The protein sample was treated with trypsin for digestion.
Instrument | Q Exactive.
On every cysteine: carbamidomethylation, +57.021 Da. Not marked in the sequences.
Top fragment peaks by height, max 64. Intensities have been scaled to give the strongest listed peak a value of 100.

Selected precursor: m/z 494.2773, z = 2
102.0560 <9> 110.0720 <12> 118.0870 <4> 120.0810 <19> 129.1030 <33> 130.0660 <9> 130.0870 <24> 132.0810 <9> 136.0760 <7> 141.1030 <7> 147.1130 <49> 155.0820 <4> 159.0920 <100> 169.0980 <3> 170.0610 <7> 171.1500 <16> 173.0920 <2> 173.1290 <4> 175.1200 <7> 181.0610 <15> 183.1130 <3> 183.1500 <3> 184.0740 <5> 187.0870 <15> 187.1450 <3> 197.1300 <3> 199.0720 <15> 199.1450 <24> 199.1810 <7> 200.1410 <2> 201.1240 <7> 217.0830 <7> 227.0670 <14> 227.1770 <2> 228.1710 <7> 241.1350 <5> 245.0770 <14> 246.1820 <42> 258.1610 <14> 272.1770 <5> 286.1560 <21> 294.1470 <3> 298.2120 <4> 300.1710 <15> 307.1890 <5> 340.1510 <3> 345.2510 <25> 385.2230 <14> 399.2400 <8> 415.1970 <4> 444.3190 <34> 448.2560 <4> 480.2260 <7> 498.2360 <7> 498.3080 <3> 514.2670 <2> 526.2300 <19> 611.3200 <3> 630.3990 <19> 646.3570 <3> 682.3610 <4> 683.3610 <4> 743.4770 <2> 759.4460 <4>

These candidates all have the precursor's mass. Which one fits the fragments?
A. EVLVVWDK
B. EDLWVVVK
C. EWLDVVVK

B, i.e. EDLWVVVK.

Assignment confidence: 0.99
Ions assigned: 147.11 = y1, 246.18 = y2, 345.25 = y3, 444.32 = y4, 630.40 = y5, 743.48 = y6, 245.08 = b2, 129.10 = y1-H2O, 130.09 = y1-NH3, 228.17 = y2-H2O, 307.19 = y5-NH3++, 227.07 = b2-H2O, 340.15 = b3-H2O, 526.23 = b4-H2O, 102.06 = a1, 217.08 = a2, 171.15 = internal VV-CO, 199.15 = internal VV, 258.16 = internal WV-CO, 272.18 = internal LW-CO, 286.16 = internal WV, 298.21 = internal VVV, 300.17 = internal LW, 385.22 = internal WVV, 399.24 = internal LWV, 415.20 = internal DLW, 498.31 = internal LWVV, 514.27 = internal DLWV, 159.09 = immonium W